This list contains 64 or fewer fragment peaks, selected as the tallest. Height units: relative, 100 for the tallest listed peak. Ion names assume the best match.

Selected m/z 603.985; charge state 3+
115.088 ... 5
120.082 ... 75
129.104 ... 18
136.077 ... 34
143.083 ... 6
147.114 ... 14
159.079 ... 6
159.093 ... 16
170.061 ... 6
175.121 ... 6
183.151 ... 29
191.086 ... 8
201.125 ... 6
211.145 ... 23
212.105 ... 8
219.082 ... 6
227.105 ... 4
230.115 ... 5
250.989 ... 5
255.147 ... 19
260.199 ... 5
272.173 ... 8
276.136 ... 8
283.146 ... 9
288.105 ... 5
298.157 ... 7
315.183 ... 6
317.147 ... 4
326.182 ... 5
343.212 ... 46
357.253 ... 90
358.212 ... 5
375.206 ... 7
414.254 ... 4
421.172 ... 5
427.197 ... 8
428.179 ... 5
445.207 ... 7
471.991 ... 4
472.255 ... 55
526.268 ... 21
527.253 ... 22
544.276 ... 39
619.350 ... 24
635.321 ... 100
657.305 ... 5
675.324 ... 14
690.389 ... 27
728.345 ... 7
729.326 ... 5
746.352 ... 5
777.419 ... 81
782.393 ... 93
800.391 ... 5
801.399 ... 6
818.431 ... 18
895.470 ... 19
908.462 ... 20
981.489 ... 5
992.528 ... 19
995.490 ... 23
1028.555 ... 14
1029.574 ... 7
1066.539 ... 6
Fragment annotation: y1 = 175.121; y2 = 272.173; y3 = 343.212; y4 = 472.255; y5 = 635.321; y6 = 782.393; y7 = 895.470; y8 = 992.528; b14(2+) = 818.431; y2-17 = 255.147; y3-17 = 326.182; int. PL-28 = 183.151; int. PL = 211.145; int. EP = 227.105; int. PLF = 358.212; imm(F) = 120.082; imm(Y) = 136.077
Proposed sequence: KGKVFQ[+0.9840]EPLFYEAPR [likely]; alternatively KGKVFQEPLFYEAPR with an M+1 precursor [unlikely]
The extra dalton could be deamidation or an isotope peak.
Protein: Procathepsin L (CTSL, P07711)
Precursor neutral mass: 1808.933 Da

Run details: Source organism: Homo sapiens. Digestion enzyme: trypsin. Fragmentation by HCD.